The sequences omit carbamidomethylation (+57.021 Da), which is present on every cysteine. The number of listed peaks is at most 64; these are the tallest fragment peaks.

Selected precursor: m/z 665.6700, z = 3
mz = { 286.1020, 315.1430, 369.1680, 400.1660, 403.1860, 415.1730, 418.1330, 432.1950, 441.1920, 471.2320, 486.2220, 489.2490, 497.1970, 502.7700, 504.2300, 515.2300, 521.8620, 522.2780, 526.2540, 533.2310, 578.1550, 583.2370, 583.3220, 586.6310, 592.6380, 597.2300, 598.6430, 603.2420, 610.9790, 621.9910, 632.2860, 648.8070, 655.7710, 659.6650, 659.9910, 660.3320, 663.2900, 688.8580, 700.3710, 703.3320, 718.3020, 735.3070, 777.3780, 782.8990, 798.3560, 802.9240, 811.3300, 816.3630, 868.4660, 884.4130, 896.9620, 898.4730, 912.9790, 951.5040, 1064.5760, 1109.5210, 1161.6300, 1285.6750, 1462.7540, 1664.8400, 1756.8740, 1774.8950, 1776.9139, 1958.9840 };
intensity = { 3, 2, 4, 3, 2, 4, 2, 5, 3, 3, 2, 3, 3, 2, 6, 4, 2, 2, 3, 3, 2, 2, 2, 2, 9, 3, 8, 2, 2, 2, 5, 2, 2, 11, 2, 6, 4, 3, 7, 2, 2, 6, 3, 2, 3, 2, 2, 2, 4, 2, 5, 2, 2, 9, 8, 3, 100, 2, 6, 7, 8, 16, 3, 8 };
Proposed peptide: MAQTTSDVPIT[-18.0106]PAGVYSFK
Chance of being right: 90%
Modifications: dehydration on T11
Elemental formula: C90H139N21O28S
Theoretical neutral mass: 1993.9819 Da
Backbone bonds with an ion: 11 of 18
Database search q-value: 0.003
Protein: Outer membrane protein beta-barrel domain-containing protein (Fjoh_1311, A5FKD0)
Position in protein: 109-127
Measured neutral mass: 1993.988 Da
Fragment ions:
1161.6300	y11
1774.8950	y17-H2O
659.6650	precursor-H2O+++
951.5040	y9
1064.5760	y10
1664.8400	y16
700.3710	y6
735.3070	b7
1462.7540	y14
432.1950	b4
896.9620	y17++
515.2300	b5-H2O
868.4660	y8
1109.5210	b11-H2O
533.2310	b5
816.3630	b8-H2O
403.1860	internal-TSDV
659.9910	precursor-NH3+++
603.2420	b6-NH3
621.9910	y18+++

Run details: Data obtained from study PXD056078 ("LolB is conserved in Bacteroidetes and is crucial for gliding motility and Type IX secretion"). The sample was obtained from Flavobacterium johnsoniae. Enzymatic digestion was performed using trypsin. The mass spectrometer was timsTOF Pro.